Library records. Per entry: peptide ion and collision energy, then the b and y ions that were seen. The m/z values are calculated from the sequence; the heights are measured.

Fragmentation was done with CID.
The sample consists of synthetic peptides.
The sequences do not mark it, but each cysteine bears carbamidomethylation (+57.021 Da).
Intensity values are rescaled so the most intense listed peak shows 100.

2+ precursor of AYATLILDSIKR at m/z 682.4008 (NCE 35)
235.108[10] = b2
303.214[6] = y2
306.145[6] = b3
366.224[1] = y6 2+
407.193[10] = b4
416.298[4] = y3
422.766[4] = y7 2+
479.308[7] = y8 2+
503.330[52] = y4
520.277[18] = b5
529.832[31] = y9 2+
565.351[56] = y10 2+
595.345[1] = b11 2+
618.357[53] = y5
633.361[17] = b6
646.882[11] = y11 2+
731.441[91] = y6
746.445[5] = b7
844.525[100] = y7
861.472[8] = b8
948.504[2] = b9
957.609[34] = y8
1058.657[19] = y9
1061.588[1] = b10
1129.694[15] = y10
1189.683[1] = b11
1292.757[1] = y11

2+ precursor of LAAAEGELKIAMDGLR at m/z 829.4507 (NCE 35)
256.166[2] = b3
288.203[8] = y2
327.203[3] = b4
345.224[54] = y3
442.248[3] = b9 2+
452.258[2] = y8 2+
456.245[7] = b5
460.251[17] = y4
513.267[6] = b6
534.308[2] = b11 2+
573.321[2] = y10 2+
591.292[26] = y5
601.832[14] = y11 2+
642.309[24] = b7
657.342[14] = b13 2+
662.329[79] = y6
666.353[21] = y12 2+
701.872[39] = y13 2+
737.390[98] = y14 2+
742.395[14] = b15 2+
755.393[34] = b8
772.909[30] = y15 2+
775.413[100] = y7
883.488[16] = b9
903.508[57] = y8
996.572[43] = b10
1016.592[56] = y9
1067.609[15] = b11
1145.635[15] = y10
1198.650[9] = b12
1202.656[77] = y11
1313.677[59] = b13
1331.699[30] = y12
1370.698[4] = b14
1402.736[5] = y13
1473.773[3] = y14
1483.782[8] = b15
1544.810[1] = y15

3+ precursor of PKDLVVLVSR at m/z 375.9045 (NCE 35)
131.579[1] = y2 2+
171.095[3] = b3 2+
175.119[17] = y1
181.113[6] = y3 2+
226.155[2] = b2
237.655[29] = y4 2+
262.151[34] = y2
277.171[21] = b5 2+
287.190[27] = y5 2+
326.705[40] = b6 2+
341.182[5] = b3
361.219[100] = y3
383.247[5] = b7 2+
393.266[2] = y7 2+
432.781[15] = b8 2+
450.779[10] = y8 2+
454.266[5] = b4
474.303[69] = y4
476.297[8] = b9 2+
553.334[29] = b5
573.372[18] = y5
652.403[17] = b6
672.440[2] = y6
765.487[5] = b7
864.555[1] = b8

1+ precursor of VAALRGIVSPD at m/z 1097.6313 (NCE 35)
318.130[2] = y3
355.234[3] = b4
417.198[1] = y4
511.335[67] = b5
530.282[1] = y5
568.357[20] = b6
587.304[1] = y6
681.441[24] = b7
743.405[15] = y7
780.509[55] = b8
856.489[17] = y8
867.541[82] = b9
927.526[23] = y9
964.594[100] = b10
998.563[11] = y10

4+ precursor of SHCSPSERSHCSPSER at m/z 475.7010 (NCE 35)
175.119[4] = y1
225.098[30] = b2
244.627[17] = y4 2+
285.110[2] = b5 2+
304.162[6] = y2
320.471[1] = y8 3+
328.626[2] = b6 2+
343.479[2] = b9 3+
368.158[15] = y6 2+
372.505[4] = y9 3+
385.129[5] = b3
389.165[27] = b10 3+
391.194[10] = y3
393.148[1] = b7 2+
436.688[15] = y7 2+
444.530[39] = y11 3+
471.198[6] = b8 2+
471.519[6] = b12 3+
472.161[2] = b4
488.246[80] = y4
505.892[20] = y13 3+
514.714[3] = b9 2+
532.881[7] = b14 3+
558.254[22] = y9 2+
559.235[100] = y14 3+
575.278[28] = y5
575.895[20] = b15 3+
583.244[45] = b10 2+
604.922[1] = y15 3+
622.775[6] = y10 2+
656.246[4] = b6
666.292[8] = y11 2+
706.775[4] = b12 2+
714.818[31] = y12 2+
735.309[7] = y6
755.302[1] = b13 2+
941.389[1] = b8
1028.421[1] = b9

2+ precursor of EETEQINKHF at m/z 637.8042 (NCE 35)
259.092[7] = b2
303.145[44] = y2
360.140[4] = b3
393.716[7] = y6 2+
431.240[9] = y3
458.238[7] = y7 2+
486.735[2] = b8 2+
489.183[4] = b4
508.762[87] = y8 2+
545.283[35] = y4
555.265[100] = b9 2+
573.283[23] = y9 2+
617.241[6] = b5
658.367[25] = y5
730.325[9] = b6
786.426[18] = y6
844.368[3] = b7
915.468[11] = y7
972.463[6] = b8
1016.516[17] = y8
1109.522[1] = b9
1145.559[1] = y9

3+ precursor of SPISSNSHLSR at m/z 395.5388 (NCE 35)
131.579[1] = y2 2+
175.119[9] = y1
185.092[9] = b2
188.121[1] = y3 2+
256.651[2] = y4 2+
262.151[5] = y2
298.176[8] = b3
300.167[2] = y5 2+
357.188[7] = y6 2+
375.235[18] = y3
385.208[6] = b4
400.704[5] = y7 2+
405.691[2] = b8 2+
444.220[92] = y8 2+
462.233[3] = b9 2+
472.240[2] = b5
500.762[100] = y9 2+
505.749[8] = b10 2+
512.294[2] = y4
549.289[5] = y10 2+
586.283[1] = b6
599.326[2] = y5
673.315[1] = b7
713.369[1] = y6
800.401[1] = y7
810.374[1] = b8
887.433[1] = y8

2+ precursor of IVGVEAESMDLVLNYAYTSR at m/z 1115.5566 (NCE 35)
363.199[13] = y3
369.250[1] = b4
498.292[4] = b5
526.262[33] = y4
569.329[4] = b6
597.299[28] = y5
600.325[2] = y10 2+
698.372[11] = b7
723.358[4] = y12 2+
760.362[30] = y6
766.874[2] = y13 2+
785.404[5] = b8
831.396[4] = y14 2+
866.914[3] = y15 2+
874.405[74] = y7
916.444[8] = b9
931.435[4] = y16 2+
980.970[8] = y17 2+
987.489[100] = y8
1009.480[8] = y18 2+
1031.471[32] = b10
1059.015[6] = y19 2+
1086.558[49] = y9
1144.555[20] = b11
1199.642[20] = y10
1243.624[38] = b12
1314.669[22] = y11
1356.708[21] = b13
1445.709[10] = y12
1470.751[13] = b14
1532.741[15] = y13
1633.814[13] = b15
1661.784[7] = y14
1704.851[12] = b16
1732.821[6] = y15
1861.864[4] = y16
1867.915[6] = b17
1968.962[2] = b18

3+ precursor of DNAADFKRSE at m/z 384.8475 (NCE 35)
148.060[1] = y1
196.100[1] = y3 2+
230.077[11] = b2
235.092[1] = y2
260.148[1] = y4 2+
301.114[4] = b3
333.682[69] = y5 2+
372.151[1] = b4
391.194[34] = y3
391.196[34] = y6 2+
426.714[23] = y7 2+
462.233[100] = y8 2+
487.178[7] = b5
503.241[2] = b9 2+
519.254[3] = y9 2+
519.289[3] = y4
634.247[1] = b6
666.357[1] = y5
781.384[1] = y6

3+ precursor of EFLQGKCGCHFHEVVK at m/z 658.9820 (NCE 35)
246.181[3] = y2
277.118[9] = b2
306.179[1] = y5 2+
345.250[7] = y3
352.192[1] = b6 2+
379.713[2] = y6 2+
390.202[4] = b3
432.208[1] = b7 2+
448.243[13] = y7 2+
474.292[4] = y4
518.261[3] = b4
528.258[3] = y8 2+
540.734[2] = b9 2+
556.769[7] = y9 2+
575.282[2] = b5
609.263[8] = b10 2+
611.351[17] = y5
636.784[12] = y10 2+
682.797[3] = b11 2+
700.832[5] = y11 2+
703.377[1] = b6
729.342[100] = y12 2+
751.327[3] = b12 2+
758.420[15] = y6
793.372[33] = y13 2+
815.848[16] = b13 2+
849.914[58] = y14 2+
863.408[2] = b7
865.382[19] = b14 2+
895.478[5] = y7
914.917[54] = b15 2+
920.429[1] = b8
923.448[3] = y15 2+
1055.509[3] = y8
1080.460[2] = b9
1112.531[1] = y9
1217.519[1] = b10
1272.561[1] = y10
1364.587[1] = b11
1400.656[1] = y11
1457.678[1] = y12

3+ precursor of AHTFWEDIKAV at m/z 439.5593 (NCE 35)
159.113[3] = y3 2+
189.123[2] = y2
209.103[2] = b2
215.655[1] = y4 2+
229.113[1] = b4 2+
273.168[13] = y5 2+
310.151[2] = b3
317.218[14] = y3
322.153[55] = b5 2+
337.690[9] = y6 2+
386.674[57] = b6 2+
430.302[22] = y4
444.188[1] = b7 2+
457.219[9] = b4
500.730[8] = b8 2+
504.263[1] = y8 2+
545.329[100] = y5
564.777[3] = b9 2+
600.296[13] = b10 2+
623.317[1] = y10 2+
643.299[30] = b5
674.372[13] = y6
772.341[7] = b6
860.451[1] = y7
887.368[2] = b7
1000.452[1] = b8
1128.547[1] = b9

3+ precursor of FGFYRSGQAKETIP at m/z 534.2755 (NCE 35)
205.097[10] = b2
229.155[2] = y2
294.174[1] = y5 2+
330.202[1] = y3
336.169[4] = b5 2+
352.166[10] = b3
393.721[2] = y7 2+
408.195[5] = b7 2+
422.232[1] = y8 2+
459.245[4] = y4
472.225[40] = b8 2+
507.743[11] = b9 2+
515.229[12] = b4
543.799[20] = y10 2+
571.791[5] = b10 2+
587.340[5] = y5
625.330[30] = y11 2+
636.312[7] = b11 2+
658.377[10] = y6
671.330[21] = b5
686.836[37] = b12 2+
698.865[100] = y12 2+
727.375[44] = y13 2+
758.362[6] = b6
786.436[2] = y7
815.383[23] = b7
843.457[1] = y8
930.489[1] = y9
943.442[15] = b8
1014.479[31] = b9
1086.590[1] = y10
1142.574[1] = b10
1271.617[1] = b11

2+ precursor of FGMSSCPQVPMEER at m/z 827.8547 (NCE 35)
304.162[3] = y2
336.138[1] = b3
423.170[1] = b4
433.204[2] = y3
493.242[1] = y8 2+
510.202[1] = b5
564.245[2] = y4
573.258[1] = y9 2+
616.774[3] = y10 2+
660.290[3] = y11 2+
661.297[100] = y5
670.232[7] = b6
725.810[3] = y12 2+
754.321[2] = y13 2+
760.366[8] = y6
767.285[3] = b7
888.424[2] = y7
895.344[4] = b8
985.477[59] = y8
994.412[43] = b9
1091.465[1] = b10
1145.508[11] = y9
1222.505[2] = b11
1232.540[7] = y10
1319.572[4] = y11
1351.548[2] = b12
1450.612[1] = y12
1480.591[2] = b13
1507.634[5] = y13